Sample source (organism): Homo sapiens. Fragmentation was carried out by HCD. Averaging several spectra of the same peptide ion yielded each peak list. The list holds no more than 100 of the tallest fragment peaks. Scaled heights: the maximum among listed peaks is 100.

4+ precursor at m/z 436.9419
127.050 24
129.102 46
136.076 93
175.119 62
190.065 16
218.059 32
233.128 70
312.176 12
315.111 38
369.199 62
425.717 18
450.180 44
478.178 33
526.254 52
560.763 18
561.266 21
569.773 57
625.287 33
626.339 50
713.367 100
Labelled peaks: 175.12 [y1]; 312.18 [y2]; 369.20 [y3]; 626.34 [y6]; 713.37 [y7]; 425.72 [y8 2+]; 526.25 [y11 2+]; 569.77 [y12 2+]; 218.06 [b2]; 315.11 [b3]; 478.18 [b4]; 233.13 [y4-NH3 2+]; 560.76 [y12-H2O 2+]; 561.27 [y12-NH3 2+]; 625.29 [y13-H2O 2+]; 190.07 [a2]; 450.18 [a4]; 136.08 [imm. Y]
Assignment: C(cam)GPYESGSGHSSGLGHR
Est. probability: 99%
Mods: carbamidomethylation on C1
Chemical formula: C70H105N25O26S
Monoisotopic mass: 1743.7383 Da
Matched intensity: 92%